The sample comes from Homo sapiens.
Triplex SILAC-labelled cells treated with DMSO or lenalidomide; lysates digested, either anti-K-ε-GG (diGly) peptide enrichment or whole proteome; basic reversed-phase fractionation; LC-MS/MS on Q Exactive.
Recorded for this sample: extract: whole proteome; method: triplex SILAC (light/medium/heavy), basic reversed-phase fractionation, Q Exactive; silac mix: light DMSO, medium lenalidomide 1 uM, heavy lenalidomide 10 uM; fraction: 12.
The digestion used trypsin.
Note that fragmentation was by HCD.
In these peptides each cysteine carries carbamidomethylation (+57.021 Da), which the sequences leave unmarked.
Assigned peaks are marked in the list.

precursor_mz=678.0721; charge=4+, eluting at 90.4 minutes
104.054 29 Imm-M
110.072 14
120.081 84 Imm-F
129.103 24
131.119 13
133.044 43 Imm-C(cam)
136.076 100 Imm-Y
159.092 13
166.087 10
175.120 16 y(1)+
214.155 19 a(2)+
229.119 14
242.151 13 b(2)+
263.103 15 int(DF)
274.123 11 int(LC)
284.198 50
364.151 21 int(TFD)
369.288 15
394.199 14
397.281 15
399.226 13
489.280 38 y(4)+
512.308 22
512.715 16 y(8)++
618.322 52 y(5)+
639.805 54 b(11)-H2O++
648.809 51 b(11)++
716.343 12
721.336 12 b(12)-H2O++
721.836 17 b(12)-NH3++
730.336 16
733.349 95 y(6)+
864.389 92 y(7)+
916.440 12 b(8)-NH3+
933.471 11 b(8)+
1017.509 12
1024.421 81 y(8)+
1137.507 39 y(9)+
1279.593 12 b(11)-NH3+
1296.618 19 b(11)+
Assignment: QITKEDFATFDYILCMDESNLR (confidence 0.99)
Modified residues: only the fixed ones | Calculated monoisotopic mass: 2708.2462 Da | Explained intensity: 79% | Bonds covered: 10 of 21 | Organism: Homo sapiens | Neutral mass: 2708.259 Da